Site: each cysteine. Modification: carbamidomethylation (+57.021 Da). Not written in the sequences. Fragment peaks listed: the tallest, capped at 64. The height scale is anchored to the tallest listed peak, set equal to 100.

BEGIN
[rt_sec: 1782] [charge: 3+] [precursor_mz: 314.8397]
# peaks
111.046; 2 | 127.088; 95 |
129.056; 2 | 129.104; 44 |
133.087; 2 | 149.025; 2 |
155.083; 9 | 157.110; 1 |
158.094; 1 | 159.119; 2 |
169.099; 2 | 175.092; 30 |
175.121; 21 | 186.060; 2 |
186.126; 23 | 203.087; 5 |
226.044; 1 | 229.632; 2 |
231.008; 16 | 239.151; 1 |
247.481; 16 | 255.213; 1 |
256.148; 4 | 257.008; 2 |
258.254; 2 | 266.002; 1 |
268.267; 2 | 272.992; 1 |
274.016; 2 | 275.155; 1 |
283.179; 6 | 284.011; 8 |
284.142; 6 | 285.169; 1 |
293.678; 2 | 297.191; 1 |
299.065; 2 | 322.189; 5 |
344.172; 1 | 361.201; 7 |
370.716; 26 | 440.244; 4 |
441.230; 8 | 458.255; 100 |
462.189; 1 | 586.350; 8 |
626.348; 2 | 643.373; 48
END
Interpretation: AMPGKPWR
Est. probability: 0.99
Monoisotopic mass: 941.4905 Da
Mass error: +7.1 ppm
Explained intensity: 81%
Protein's organism: Homo sapiens
Measured neutral mass: 941.497 Da
Peak identities:
175.121  y1
361.201  y2
458.255  y3
229.632  y3++
586.350  y4
293.678  y4++
643.373  y5
322.189  y5++
370.716  y6++
247.481  y6+++
203.087  b2
157.110  y1-H2O
158.094  y1-NH3
344.172  y2-NH3
440.244  y3-H2O
441.230  y3-NH3
285.169  y4-NH3++
626.348  y5-NH3
175.092  a2
127.088  int(PG-CO)
155.083  int(PG)
186.126  int(GK)
256.148  int(PW-CO)
283.179  int(PGK)
284.142  int(PW)

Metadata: Origin (species): Homo sapiens. Note that fragmentation was by HCD.